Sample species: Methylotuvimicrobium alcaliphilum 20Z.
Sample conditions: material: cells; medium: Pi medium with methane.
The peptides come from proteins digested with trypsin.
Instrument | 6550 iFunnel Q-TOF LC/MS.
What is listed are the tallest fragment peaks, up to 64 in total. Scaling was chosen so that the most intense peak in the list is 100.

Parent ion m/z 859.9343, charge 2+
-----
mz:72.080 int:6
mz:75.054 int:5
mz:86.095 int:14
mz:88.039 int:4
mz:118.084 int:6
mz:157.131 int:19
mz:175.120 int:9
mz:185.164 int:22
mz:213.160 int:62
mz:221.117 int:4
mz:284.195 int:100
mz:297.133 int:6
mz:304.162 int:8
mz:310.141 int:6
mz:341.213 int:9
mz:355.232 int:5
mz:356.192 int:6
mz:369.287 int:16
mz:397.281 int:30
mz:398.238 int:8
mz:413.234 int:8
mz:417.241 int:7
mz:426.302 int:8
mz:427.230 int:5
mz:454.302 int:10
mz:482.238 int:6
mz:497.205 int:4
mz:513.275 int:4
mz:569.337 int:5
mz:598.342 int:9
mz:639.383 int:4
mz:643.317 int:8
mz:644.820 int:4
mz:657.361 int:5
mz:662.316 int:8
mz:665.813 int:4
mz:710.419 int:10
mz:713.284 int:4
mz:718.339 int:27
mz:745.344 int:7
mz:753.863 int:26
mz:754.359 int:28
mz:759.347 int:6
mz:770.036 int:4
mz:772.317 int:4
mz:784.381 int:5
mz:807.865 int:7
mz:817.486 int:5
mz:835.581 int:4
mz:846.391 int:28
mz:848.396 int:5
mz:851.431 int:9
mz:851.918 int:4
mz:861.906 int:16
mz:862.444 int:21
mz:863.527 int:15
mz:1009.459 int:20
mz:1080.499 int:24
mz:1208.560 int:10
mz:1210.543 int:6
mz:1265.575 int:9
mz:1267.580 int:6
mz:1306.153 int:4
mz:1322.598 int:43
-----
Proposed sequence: IVAIGGQAYDANELER, 99%
Modified residues: none | Formula: C74H119N21O26 | Precursor error: -5.5 ppm | Explained intensity: 67% | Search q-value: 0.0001 | Source protein: Large ribosomal subunit protein uL10 (rplJ, G4STN0) | Organism: Methylotuvimicrobium alcaliphilum | Measured neutral mass: 1717.854 Da | Order not fixed by the main ion series: I1-V2, D10-E13
Annotation: immonium V (72.080), immonium L/I (86.095), immonium D (88.039), y1 (175.120), a2 (185.164), b2 (213.160), b3 (284.195), y2 (304.162), int IGGQ (356.192), a4 (369.287), b4 (397.281), y3 (417.241), b5 (454.302), b7 (639.383), b8 (710.419), y13^2 (718.339), y14-NH3^2 (745.344), y14^2 (753.863), y14^2 isotope (754.359), y7 (846.391), p-NH3^2 (851.431), y8 (1009.459), y9 (1080.499), y10 (1208.560), y11 (1265.575), y12 (1322.598)